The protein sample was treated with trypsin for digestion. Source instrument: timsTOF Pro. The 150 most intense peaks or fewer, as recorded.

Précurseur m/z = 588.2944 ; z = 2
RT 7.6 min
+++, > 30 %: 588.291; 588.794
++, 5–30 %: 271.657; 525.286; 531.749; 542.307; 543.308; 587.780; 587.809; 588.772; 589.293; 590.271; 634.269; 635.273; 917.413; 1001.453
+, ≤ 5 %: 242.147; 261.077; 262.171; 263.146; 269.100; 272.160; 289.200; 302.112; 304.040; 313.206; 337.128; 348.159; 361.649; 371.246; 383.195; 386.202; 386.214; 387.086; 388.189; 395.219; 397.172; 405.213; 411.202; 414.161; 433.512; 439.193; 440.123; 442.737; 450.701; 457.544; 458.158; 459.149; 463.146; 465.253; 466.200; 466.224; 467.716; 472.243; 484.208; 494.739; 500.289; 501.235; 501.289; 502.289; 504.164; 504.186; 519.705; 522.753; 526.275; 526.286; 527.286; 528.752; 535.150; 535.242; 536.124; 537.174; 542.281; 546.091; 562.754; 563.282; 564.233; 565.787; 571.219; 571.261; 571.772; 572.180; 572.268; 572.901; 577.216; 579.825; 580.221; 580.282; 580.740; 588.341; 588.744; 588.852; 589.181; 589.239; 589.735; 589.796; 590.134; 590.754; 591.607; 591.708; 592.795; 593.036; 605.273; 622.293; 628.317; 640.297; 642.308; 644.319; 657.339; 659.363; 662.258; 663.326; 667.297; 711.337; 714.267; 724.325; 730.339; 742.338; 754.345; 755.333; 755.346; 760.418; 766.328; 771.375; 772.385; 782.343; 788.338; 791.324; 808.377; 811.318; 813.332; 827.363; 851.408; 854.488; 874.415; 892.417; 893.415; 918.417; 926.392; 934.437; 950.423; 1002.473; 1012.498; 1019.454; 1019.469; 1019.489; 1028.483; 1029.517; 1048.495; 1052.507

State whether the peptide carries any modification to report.
No, nothing to report.

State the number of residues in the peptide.
The peptide is 9 residues long.

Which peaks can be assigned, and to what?
542.307 y4, 271.657 y4^2, 657.339 y5 +D, 771.375 y6 +N, 934.437 y7 +Y, 467.716 y7^2, 531.749 y8^2 +Q, 242.147 b2 +LQ, 405.213 b3 +Y, 634.269 b5 +ND, 1001.453 b8 +PNR, 501.235 b8^2, 313.206 y2-H2O, 525.286 y4-NH3, 263.146 y4-NH3^2, 754.345 y6-NH3, 917.413 y7-NH3, 827.363 b7-H2O, 588.291 parent^2, 272.160 y4^2 M+1, 526.286 y4-NH3 M+1, 543.308 y4 M+1, 755.346 y6-NH3 M+1, 918.417 y7-NH3 M+1

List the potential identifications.
LQYNDPNRR, probability 0.99

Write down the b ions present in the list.
b2, b3, b5 and b8.

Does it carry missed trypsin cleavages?
Missed cleavage count: 1; located after R8.

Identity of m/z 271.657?
The peak at m/z 271.657 is y4^2: the last 4 residues (PNRR), charge 2+.

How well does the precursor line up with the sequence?
Expected m/z 588.2994; deviation -8.6 ppm.